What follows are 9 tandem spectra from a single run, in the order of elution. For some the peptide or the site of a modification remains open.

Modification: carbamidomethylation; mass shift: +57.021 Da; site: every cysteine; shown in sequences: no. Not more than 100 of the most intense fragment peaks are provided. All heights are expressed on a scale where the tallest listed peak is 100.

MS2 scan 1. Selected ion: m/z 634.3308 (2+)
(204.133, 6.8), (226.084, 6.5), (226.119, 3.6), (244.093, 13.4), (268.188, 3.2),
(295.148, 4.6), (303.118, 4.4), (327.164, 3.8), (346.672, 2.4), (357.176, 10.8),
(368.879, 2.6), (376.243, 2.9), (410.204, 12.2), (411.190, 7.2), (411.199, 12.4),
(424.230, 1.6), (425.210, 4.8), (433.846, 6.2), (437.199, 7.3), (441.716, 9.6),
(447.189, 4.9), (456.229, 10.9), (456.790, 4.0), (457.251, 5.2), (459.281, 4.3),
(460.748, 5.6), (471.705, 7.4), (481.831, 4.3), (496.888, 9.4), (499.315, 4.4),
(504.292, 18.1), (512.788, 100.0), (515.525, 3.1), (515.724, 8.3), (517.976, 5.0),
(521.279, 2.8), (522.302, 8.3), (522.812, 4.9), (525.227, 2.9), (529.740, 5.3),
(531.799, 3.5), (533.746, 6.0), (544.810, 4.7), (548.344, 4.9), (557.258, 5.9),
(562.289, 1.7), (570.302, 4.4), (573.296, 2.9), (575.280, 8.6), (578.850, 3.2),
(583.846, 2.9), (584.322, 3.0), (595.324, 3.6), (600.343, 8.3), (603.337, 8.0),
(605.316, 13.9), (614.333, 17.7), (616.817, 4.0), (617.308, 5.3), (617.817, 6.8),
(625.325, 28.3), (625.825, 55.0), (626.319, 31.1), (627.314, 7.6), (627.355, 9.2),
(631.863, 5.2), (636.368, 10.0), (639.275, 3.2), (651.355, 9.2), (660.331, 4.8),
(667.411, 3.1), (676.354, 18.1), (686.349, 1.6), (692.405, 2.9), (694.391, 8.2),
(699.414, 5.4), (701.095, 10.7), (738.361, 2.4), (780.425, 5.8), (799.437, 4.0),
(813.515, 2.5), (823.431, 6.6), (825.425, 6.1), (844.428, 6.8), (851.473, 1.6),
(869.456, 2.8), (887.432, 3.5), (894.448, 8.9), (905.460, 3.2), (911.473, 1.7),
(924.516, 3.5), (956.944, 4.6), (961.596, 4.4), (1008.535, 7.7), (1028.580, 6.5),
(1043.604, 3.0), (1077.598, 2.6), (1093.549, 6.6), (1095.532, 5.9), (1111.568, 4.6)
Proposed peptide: QDIAFAYQRR
Reliability: 99%
Modified residues: none
Elemental formula: C56H86N18O16
Precursor mass error: +0.1 ppm
Bond coverage: 6 of 9
Protein match: Annexin A2 (ANXA2, A2SW69)
Observed mass: 1266.647 Da
Fragment matches:
* 459.281 = y3
* 911.473 = y7
* 512.788 = y8^2+
* 570.302 = y9^2+
* 244.093 = b2
* 357.176 = b3
* 575.280 = b5
* 1093.549 = b9
* 605.316 = y4-NH3
* 676.354 = y5-NH3
* 823.431 = y6-NH3
* 894.448 = y7-NH3
* 226.084 = b2-H2O
* 410.204 = b4-H2O
* 411.190 = b4-NH3
* 625.325 = precursor-H2O^2+
* 625.825 = precursor-NH3^2+

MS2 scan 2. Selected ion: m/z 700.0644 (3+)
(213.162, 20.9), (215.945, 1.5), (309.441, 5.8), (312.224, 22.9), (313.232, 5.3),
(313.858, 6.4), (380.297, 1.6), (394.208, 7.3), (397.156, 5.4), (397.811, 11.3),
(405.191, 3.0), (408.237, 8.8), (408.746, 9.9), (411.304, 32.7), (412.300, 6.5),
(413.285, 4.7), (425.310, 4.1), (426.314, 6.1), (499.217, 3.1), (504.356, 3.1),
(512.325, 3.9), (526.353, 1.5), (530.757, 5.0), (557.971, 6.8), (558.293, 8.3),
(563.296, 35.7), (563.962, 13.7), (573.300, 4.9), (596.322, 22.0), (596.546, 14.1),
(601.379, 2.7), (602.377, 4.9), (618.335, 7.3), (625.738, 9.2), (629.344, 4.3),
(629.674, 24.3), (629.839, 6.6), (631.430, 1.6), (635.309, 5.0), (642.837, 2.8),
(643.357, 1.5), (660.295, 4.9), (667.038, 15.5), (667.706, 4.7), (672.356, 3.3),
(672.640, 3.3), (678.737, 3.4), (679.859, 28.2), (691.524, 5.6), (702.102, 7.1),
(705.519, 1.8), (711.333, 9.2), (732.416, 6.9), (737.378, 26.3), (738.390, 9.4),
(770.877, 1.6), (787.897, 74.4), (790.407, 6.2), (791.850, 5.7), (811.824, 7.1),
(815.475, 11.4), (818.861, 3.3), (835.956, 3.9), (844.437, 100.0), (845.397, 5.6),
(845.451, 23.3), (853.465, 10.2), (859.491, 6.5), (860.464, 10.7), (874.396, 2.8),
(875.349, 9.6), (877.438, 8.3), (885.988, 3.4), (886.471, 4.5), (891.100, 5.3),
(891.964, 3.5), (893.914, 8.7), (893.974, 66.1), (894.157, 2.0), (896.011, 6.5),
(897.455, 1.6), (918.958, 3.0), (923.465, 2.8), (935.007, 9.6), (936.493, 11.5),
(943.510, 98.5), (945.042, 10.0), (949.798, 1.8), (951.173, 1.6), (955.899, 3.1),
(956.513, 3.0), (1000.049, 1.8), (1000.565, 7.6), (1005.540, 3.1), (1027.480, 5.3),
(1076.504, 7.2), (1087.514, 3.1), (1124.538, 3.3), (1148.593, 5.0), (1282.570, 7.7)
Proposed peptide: VIVVITDGRSQDDVNKIAR
Reliability: 90%
Modified residues: none
Elemental formula: C89H156N28O30
Precursor mass error: +8.2 ppm
Bond coverage: 10 of 18
Observed mass: 2097.171 Da
Fragment matches:
* 601.379 = y5
* 815.475 = y7
* 408.237 = y7^2+
* 573.300 = y10^2+
* 679.859 = y12^2+
* 737.378 = y13^2+
* 787.897 = y14^2+
* 844.437 = y15^2+
* 893.974 = y16^2+
* 596.322 = y16^3+
* 943.510 = y17^2+
* 629.344 = y17^3+
* 1000.049 = y18^2+
* 667.038 = y18^3+
* 213.162 = b2
* 312.224 = b3
* 411.304 = b4
* 642.837 = y11-NH3^2+
* 935.007 = y17-NH3^2+
* 425.310 = internal IVVI

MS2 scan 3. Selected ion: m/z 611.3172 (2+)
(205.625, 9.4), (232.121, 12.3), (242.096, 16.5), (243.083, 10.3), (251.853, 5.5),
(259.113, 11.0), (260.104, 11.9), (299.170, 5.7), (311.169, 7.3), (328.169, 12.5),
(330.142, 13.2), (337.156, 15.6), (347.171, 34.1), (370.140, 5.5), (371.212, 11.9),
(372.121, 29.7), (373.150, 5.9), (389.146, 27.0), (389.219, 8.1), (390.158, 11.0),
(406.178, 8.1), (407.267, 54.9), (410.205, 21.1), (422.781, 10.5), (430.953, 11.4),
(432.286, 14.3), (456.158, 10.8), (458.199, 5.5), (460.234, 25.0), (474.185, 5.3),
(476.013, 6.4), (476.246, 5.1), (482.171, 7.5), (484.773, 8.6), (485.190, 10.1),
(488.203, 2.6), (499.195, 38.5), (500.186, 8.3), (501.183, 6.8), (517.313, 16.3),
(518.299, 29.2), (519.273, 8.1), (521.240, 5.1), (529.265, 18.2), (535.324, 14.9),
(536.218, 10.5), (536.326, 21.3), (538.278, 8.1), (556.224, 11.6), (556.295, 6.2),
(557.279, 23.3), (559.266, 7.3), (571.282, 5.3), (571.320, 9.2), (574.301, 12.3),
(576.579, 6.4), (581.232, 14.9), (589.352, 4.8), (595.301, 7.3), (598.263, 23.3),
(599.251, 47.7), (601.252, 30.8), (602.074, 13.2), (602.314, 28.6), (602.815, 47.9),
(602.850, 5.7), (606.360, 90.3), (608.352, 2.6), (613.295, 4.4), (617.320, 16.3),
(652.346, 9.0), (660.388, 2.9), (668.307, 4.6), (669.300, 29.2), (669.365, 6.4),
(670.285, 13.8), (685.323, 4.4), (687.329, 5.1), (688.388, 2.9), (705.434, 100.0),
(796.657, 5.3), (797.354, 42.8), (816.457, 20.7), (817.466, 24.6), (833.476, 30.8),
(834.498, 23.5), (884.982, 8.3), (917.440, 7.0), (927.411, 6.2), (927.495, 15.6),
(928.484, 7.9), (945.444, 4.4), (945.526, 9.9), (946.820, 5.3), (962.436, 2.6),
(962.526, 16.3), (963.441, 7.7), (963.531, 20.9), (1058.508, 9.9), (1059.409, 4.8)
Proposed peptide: QMEQVAQFLK
Reliability: 99%
Modified residues: none
Elemental formula: C54H88N14O16S
Precursor mass error: -2.0 ppm
Bond coverage: 7 of 9
Observed mass: 1220.620 Da
Fragment matches:
* 407.267 = y3
* 535.324 = y4
* 606.360 = y5
* 705.434 = y6
* 833.476 = y7
* 962.526 = y8
* 260.104 = b2
* 389.146 = b3
* 962.436 = b8
* 517.313 = y4-H2O
* 518.299 = y4-NH3
* 816.457 = y7-NH3
* 538.278 = y9-H2O^2+
* 242.096 = b2-H2O
* 243.083 = b2-NH3
* 372.121 = b3-NH3
* 499.195 = b4-H2O
* 500.186 = b4-NH3
* 598.263 = b5-H2O
* 599.251 = b5-NH3
* 669.300 = b6-H2O
* 670.285 = b6-NH3
* 797.354 = b7-H2O
* 1058.508 = b9-NH3
* 602.314 = precursor-H2O^2+
* 602.815 = precursor-NH3^2+
* 299.170 = internal QVA
* 347.171 = internal AQF
* 389.219 = internal QFL

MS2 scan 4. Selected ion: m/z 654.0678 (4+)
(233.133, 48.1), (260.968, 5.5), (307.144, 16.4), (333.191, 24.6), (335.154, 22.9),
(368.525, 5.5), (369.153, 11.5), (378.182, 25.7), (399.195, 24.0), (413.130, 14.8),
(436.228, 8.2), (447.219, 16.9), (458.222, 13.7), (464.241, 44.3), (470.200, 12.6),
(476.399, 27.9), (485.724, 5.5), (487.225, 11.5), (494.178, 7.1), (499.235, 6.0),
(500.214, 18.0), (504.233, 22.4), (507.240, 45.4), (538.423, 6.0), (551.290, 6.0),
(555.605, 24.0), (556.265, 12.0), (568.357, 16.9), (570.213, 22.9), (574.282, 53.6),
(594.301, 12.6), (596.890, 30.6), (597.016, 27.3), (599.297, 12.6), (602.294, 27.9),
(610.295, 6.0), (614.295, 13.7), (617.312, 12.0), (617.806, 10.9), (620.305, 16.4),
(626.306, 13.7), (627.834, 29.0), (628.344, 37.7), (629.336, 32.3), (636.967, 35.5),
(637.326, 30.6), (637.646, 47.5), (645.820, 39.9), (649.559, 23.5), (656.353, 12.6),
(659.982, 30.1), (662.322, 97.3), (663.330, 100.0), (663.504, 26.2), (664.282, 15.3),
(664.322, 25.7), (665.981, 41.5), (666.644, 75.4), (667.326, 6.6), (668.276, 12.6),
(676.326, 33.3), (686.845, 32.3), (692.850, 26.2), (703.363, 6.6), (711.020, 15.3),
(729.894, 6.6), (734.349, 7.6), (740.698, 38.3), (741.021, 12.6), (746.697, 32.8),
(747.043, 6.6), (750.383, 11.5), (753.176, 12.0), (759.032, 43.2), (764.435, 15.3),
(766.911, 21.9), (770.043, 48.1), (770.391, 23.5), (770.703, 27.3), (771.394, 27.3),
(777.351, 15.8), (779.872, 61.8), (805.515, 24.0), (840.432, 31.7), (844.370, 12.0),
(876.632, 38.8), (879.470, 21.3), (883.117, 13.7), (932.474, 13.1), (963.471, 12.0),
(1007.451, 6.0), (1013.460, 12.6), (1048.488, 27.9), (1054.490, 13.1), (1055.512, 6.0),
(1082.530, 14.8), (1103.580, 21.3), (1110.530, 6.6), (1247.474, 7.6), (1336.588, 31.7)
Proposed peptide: GTFAQLSELHCDKLHVDPENFR
Reliability: 90%
Modified residues: only the fixed ones
Elemental formula: C114H173N33O36S
Precursor mass error: -0.8 ppm
Bond coverage: 9 of 21
Observed mass: 2612.242 Da
Fragment matches:
* 436.228 = y3
* 662.322 = y5
* 777.351 = y6
* 1013.460 = y8
* 507.240 = y8^2+
* 627.834 = y10^2+
* 556.265 = y13^3+
* 636.967 = y15^3+
* 665.981 = y16^3+
* 770.043 = y19^3+
* 1110.530 = y18-NH3^2+
* 487.225 = b5-H2O
* 649.559 = precursor-H2O^4+

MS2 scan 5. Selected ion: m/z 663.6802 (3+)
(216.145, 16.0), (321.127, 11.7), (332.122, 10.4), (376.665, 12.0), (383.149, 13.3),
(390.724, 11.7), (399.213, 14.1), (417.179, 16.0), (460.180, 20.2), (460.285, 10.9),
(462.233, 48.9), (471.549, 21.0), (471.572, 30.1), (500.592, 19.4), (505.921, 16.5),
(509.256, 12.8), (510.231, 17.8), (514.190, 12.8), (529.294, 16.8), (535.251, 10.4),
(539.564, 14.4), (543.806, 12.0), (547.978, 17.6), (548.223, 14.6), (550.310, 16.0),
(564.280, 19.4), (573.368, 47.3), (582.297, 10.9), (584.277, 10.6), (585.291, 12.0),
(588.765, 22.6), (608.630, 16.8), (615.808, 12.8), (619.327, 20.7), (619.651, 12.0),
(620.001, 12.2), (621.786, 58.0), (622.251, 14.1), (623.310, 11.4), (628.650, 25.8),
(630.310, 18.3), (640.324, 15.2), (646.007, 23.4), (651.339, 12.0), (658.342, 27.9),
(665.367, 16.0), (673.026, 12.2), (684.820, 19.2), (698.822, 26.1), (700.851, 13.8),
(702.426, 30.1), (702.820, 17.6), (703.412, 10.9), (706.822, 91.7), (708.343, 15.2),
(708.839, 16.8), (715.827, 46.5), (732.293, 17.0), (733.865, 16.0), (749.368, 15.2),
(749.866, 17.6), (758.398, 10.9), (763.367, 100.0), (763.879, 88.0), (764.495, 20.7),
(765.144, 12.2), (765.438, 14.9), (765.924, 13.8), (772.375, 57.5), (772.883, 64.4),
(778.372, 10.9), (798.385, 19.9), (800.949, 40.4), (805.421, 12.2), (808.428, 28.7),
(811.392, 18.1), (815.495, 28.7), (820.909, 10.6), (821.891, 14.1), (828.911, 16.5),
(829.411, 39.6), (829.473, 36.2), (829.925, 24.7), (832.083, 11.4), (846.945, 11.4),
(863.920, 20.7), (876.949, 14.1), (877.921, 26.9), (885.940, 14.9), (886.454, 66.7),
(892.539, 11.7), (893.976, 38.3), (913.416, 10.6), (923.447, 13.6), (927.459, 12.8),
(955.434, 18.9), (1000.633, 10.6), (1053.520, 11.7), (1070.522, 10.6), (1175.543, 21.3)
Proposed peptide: AMEGAGTDEKALIEILATR
Reliability: 90%
Modified residues: none
Elemental formula: C84H145N23O30S
Precursor mass error: -3.0 ppm
Bond coverage: 8 of 18
Observed mass: 1988.019 Da
Fragment matches:
* 460.285 = y4
* 573.368 = y5
* 702.426 = y6
* 815.495 = y7
* 765.438 = y14^2+
* 800.949 = y15^2+
* 829.473 = y16^2+
* 893.976 = y17^2+
* 332.122 = b3
* 460.180 = b5
* 708.839 = b14^2+

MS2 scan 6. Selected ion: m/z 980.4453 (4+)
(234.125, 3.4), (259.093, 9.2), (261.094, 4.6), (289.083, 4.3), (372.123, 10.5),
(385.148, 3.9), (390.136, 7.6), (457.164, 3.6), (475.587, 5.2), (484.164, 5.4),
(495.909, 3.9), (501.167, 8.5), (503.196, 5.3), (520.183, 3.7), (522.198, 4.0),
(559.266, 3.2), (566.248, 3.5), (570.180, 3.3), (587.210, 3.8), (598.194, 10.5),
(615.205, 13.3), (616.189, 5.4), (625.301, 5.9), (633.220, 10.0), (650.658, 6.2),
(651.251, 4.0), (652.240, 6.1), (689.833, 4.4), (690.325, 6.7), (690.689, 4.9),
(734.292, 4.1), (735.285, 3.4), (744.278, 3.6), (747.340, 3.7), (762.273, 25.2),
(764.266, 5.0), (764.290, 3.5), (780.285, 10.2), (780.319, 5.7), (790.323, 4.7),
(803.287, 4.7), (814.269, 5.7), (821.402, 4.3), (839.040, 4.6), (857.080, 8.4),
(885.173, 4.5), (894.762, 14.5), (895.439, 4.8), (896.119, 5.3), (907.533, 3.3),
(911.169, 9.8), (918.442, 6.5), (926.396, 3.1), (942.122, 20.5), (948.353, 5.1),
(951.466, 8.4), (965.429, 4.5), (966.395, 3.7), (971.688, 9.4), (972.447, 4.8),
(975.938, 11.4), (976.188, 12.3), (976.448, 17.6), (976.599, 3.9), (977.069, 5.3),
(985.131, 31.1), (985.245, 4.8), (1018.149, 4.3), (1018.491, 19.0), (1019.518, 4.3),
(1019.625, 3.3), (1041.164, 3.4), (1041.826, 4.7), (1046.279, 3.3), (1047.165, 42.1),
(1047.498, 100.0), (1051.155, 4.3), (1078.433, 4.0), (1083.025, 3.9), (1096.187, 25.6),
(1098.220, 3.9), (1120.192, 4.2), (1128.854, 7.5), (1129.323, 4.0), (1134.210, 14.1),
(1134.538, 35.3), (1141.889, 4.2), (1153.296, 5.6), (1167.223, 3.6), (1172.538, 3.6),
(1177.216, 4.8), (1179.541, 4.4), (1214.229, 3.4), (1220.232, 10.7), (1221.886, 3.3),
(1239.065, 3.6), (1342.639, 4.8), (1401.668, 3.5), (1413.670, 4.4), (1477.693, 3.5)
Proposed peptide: EMEENFSVEAANYQDTIGRLQDEIQNMKEEMAR
Reliability: 90%
Modified residues: none
Elemental formula: C162H256N46O61S3
Precursor mass error: +0.4 ppm
Bond coverage: 13 of 32
Observed mass: 3917.752 Da
Fragment matches:
* 625.301 = y10^2+
* 689.833 = y11^2+
* 747.340 = y12^2+
* 894.762 = y22^3+
* 918.442 = y23^3+
* 942.122 = y24^3+
* 985.131 = y25^3+
* 1018.149 = y26^3+
* 1047.165 = y27^3+
* 1096.187 = y28^3+
* 1134.210 = y29^3+
* 1177.216 = y30^3+
* 1220.232 = y31^3+
* 261.094 = b2
* 390.136 = b3
* 633.220 = b5
* 780.285 = b6
* 966.395 = b8
* 372.123 = b3-H2O
* 501.167 = b4-H2O
* 615.205 = b5-H2O
* 616.189 = b5-NH3
* 762.273 = b6-H2O
* 975.938 = precursor-H2O^4+
* 976.188 = precursor-NH3^4+
* 976.448 = precursor-NH3^4+ isotope
* 1047.498 = y27^3+ isotope
* 1134.538 = y29^3+ isotope

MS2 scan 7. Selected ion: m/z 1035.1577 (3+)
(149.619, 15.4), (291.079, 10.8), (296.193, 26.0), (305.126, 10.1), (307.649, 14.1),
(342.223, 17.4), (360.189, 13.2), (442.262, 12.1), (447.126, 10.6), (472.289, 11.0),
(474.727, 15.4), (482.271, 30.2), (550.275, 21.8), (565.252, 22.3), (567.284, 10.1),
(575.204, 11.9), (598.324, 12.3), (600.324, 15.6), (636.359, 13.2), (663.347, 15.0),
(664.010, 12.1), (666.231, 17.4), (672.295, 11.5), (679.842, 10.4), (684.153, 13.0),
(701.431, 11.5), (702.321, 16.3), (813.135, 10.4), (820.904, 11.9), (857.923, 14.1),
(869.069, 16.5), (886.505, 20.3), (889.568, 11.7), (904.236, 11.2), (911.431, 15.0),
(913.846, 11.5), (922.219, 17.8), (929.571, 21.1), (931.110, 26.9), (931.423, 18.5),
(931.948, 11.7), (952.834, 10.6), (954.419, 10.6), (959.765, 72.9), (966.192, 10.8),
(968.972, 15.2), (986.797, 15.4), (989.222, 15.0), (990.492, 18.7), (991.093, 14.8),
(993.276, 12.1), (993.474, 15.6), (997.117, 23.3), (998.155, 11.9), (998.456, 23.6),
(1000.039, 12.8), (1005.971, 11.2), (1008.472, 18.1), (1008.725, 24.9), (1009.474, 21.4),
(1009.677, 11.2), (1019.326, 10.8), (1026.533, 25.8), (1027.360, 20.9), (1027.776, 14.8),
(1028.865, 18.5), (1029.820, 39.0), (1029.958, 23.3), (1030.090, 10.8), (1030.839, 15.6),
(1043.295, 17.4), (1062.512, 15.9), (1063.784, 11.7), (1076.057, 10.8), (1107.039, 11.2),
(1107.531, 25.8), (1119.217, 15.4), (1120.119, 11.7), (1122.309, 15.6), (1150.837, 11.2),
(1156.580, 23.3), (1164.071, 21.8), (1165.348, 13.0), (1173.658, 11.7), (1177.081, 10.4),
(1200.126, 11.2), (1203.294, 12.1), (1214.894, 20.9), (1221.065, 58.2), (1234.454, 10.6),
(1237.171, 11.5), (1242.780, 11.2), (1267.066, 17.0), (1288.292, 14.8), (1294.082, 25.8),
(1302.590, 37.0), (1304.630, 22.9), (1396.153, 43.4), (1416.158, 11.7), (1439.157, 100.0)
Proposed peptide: LISWYDNEFGYSNRVVDLMVHMASKE
Reliability: 60%
Observed mass: 3102.451 Da
Fragment matches:
* 702.321 = y6
* 679.842 = y12^2+
* 1221.065 = y21^2+
* 1302.590 = y22^2+
* 1439.157 = y24^2+
* 959.765 = y24^3+
* 663.347 = b5
* 1294.082 = y22-NH3^2+
* 296.193 = b3-H2O
* 482.271 = b4-H2O

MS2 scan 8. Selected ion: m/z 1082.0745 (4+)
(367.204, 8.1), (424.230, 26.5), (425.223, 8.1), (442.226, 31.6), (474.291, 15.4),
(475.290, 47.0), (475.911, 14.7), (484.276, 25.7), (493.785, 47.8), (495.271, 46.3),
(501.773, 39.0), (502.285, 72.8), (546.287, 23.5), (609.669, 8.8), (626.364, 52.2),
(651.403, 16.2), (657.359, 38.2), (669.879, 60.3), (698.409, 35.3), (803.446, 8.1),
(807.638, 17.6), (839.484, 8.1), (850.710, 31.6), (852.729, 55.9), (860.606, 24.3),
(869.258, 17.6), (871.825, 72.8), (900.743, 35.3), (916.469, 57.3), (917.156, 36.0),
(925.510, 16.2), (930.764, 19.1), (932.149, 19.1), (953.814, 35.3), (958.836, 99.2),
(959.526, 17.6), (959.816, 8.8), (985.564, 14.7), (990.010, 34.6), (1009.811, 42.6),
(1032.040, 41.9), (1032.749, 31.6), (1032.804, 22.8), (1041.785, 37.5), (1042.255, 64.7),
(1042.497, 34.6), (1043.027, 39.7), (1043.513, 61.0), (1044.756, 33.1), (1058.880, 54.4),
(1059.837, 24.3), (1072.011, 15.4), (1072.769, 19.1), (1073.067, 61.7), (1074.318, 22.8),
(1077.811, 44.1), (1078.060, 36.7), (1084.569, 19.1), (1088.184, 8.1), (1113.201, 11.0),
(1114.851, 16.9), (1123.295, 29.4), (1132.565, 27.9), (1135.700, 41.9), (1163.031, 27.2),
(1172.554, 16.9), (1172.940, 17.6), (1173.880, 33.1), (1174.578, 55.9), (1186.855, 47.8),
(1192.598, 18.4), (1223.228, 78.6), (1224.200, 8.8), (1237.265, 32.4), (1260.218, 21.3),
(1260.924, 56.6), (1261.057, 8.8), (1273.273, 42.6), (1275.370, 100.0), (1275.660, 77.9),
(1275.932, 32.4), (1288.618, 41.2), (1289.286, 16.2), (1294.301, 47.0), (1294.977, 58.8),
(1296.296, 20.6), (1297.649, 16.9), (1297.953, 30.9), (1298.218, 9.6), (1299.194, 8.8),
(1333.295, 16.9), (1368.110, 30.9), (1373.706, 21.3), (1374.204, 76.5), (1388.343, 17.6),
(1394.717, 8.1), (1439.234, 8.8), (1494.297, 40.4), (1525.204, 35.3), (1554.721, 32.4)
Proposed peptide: ISTSLPVLDLIDAIQPGSINYDLLKTENLNEEEKLNNAK
Reliability: 60%
Observed mass: 4324.269 Da
Fragment matches:
* 1373.706 = y24^2+
* 958.836 = y25^3+
* 1494.297 = y26^2+
* 502.285 = b5
* 698.409 = b7
* 484.276 = b5-H2O
* 1077.811 = precursor-NH3^4+
* 1078.060 = precursor-NH3^4+ isotope

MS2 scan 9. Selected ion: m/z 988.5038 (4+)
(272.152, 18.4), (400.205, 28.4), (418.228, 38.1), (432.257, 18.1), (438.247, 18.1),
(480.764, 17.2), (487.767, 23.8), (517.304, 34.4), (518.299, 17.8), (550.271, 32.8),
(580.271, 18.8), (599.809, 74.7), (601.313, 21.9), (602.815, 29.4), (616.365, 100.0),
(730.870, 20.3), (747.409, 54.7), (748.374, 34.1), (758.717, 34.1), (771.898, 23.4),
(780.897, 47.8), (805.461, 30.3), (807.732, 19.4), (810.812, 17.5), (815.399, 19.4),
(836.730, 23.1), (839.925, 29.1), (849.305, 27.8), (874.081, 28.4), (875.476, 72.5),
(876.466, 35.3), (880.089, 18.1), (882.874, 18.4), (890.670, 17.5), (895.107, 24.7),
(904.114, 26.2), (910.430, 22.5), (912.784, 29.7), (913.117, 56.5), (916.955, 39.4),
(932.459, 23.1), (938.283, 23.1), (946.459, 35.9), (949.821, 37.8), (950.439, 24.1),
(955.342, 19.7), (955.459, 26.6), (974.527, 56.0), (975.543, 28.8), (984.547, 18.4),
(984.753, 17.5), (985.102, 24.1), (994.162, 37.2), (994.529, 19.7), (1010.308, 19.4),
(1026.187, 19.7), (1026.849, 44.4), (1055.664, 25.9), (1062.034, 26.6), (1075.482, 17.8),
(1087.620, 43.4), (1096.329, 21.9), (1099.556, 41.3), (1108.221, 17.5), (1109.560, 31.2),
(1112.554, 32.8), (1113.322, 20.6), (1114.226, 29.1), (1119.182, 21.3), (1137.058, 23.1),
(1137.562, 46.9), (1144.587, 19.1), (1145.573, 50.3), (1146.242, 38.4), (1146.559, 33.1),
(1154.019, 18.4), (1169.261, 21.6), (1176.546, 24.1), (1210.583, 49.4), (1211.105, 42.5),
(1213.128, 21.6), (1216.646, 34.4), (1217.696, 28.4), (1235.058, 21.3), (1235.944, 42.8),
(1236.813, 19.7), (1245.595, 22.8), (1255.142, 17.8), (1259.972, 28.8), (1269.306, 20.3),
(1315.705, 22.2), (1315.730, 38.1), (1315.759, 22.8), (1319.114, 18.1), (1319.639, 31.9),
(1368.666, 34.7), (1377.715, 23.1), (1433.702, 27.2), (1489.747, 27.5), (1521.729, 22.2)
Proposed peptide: RGTGGVDTAAVGGVFDVSNADRLGFSEVELVQMVVDGVK
Reliability: 90%
Modified residues: none
Elemental formula: C170H276N48O58S
Precursor mass error: +0.4 ppm
Bond coverage: 16 of 38
Observed mass: 3949.986 Da
Fragment matches:
* 418.228 = y4
* 517.304 = y5
* 616.365 = y6
* 747.409 = y7
* 875.476 = y8
* 974.527 = y9
* 487.767 = y9^2+
* 1087.620 = y10
* 1216.646 = y11
* 1315.730 = y12
* 839.925 = y15^2+
* 815.399 = b9
* 1099.556 = b13
* 550.271 = b13^2+
* 599.809 = b14^2+
* 730.870 = b16^2+
* 1137.058 = b24^2+
* 1210.583 = b25^2+
* 955.459 = b29^3+
* 1026.187 = b31^3+
* 1112.554 = b33^3+
* 1145.573 = b34^3+
* 1235.944 = b37^3+
* 994.529 = y18-NH3^2+
* 1144.587 = y21-NH3^2+
* 1368.666 = y25-NH3^2+
* 1245.595 = b26-NH3^2+
* 1137.562 = b24^2+ isotope

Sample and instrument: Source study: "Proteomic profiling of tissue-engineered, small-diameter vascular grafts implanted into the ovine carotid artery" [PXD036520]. Sampled organism(s): Ovis aries. For digestion, trypsin was used. Instrument for these spectra: timsTOF Pro.